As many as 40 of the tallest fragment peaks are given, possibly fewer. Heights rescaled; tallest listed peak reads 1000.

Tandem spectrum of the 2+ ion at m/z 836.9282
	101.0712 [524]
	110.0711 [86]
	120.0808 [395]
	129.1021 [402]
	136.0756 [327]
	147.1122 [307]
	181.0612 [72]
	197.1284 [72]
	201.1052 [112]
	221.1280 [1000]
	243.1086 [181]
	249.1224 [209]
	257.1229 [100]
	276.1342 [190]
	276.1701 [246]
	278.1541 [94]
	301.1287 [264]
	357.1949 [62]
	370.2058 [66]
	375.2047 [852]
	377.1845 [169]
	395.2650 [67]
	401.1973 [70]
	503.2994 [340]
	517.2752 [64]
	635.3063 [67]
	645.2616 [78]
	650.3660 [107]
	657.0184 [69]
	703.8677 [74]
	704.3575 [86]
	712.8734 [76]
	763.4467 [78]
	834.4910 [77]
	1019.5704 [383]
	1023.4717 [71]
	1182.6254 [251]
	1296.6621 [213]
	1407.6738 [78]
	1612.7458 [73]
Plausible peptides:
* TFQNYGQALFKPMK 99%
PTMs: none; Calculated mass: 1671.8443 Da; Intensity explained: 85%; Bonds covered: 11 of 13; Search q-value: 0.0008; Species: Homo sapiens; Precursor neutral mass: 1671.842 Da; Peptide ends: one end was not made by the enzyme
Peak labels: a(2) (221.1280); y(3) (375.2047); imm(Q) (101.0712); y(1)-H2O (129.1021); imm(F) (120.0808); y(9) (1019.5704); y(4) (503.2994); imm(Y) (136.0756); y(1) (147.1122); y(10) (1182.6254); int. FK (276.1701); y(11) (1296.6621); b(2) (249.1224); int. FQ (276.1342); int. QN (243.1086); b(3) (377.1845); y(5) (650.3660); int. GQA (257.1229); y(2) (278.1541); y(12)-NH3++ (704.3575); y(6) (763.4467); y(7) (834.4910); y(12)++ (712.8734); b(9) (1023.4717); int. GQAL (370.2058); y(3)-H2O (357.1949)

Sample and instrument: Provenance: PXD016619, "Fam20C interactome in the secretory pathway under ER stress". The sample is from Homo sapiens. Enzymatic digestion was performed using trypsin. Peptides were fragmented with HCD and the spectra were recorded on Q Exactive.